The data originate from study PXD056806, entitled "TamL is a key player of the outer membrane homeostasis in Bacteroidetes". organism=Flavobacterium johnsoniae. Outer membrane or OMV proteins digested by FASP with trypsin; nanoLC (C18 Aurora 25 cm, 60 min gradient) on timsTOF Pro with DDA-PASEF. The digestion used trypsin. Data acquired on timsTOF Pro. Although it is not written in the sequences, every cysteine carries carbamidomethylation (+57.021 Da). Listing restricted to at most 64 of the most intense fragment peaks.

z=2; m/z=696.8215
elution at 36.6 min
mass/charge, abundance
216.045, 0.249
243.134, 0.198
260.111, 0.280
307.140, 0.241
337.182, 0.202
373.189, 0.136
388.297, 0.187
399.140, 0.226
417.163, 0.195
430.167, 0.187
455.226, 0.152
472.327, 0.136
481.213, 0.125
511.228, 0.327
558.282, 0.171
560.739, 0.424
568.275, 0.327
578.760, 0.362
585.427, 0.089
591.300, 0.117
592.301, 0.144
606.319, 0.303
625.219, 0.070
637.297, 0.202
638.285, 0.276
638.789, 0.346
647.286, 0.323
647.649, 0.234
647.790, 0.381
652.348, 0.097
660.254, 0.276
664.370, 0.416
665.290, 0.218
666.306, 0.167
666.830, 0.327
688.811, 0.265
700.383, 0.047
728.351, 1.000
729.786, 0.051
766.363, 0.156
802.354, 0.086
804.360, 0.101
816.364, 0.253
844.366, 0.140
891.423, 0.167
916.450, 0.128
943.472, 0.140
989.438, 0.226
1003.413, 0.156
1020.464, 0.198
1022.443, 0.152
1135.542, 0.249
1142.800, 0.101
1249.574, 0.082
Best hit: VCLEYHIGNCK (firm)
PTMs: only the fixed ones
Elemental formula: C59H93N17O18S2
Monoisotopic mass: 1391.6326 Da
Precursor mass error: -3.0 ppm
Share of listed intensity explained: 35%
Cleavages seen: 7 of 10
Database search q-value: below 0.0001
Protein: UvrABC system protein C (uvrC, A5FM03)
Protein positions: 169-179
Organism: Flavobacterium johnsoniae
Order not shown by the fragments: I7-N9, C10-K11
What each peak is:
ion	m/z
y6	728.351
y10^2 isotope	647.790
y10-18^2 isotope	638.789
y10^2	647.286
b2	260.111
y10-18^2	638.285
y2	307.140
b5	665.290
a5	637.297
y8	1020.464
y7	891.423
y8-17	1003.413
b3	373.189
y5	591.300
b6	802.354